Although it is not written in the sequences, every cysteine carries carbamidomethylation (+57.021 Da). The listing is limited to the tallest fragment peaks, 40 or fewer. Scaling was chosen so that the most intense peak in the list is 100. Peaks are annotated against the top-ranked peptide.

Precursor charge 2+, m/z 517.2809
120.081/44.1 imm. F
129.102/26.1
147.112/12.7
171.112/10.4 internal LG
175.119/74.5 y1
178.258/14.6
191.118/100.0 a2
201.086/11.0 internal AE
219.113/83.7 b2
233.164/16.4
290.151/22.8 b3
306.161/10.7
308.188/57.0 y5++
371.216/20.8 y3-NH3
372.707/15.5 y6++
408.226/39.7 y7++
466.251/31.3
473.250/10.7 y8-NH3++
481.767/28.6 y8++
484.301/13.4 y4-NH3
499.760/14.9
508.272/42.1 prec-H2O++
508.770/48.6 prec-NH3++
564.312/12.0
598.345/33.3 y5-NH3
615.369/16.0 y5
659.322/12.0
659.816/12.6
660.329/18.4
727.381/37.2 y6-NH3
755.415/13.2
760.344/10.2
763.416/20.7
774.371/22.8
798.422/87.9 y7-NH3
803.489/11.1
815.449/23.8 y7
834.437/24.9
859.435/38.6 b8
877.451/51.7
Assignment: AFAENLGRR [99%]
Modifications: none; Molecular formula: C44H72N16O13; Calculated monoisotopic mass: 1032.5465 Da; Matched intensity: 72%; Backbone bonds with an ion: 5 of 8

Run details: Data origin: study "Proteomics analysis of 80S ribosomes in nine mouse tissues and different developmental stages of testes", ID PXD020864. Derived from Mus musculus. Cleavage enzyme: trypsin. Setup: Orbitrap Fusion Lumos, HCD.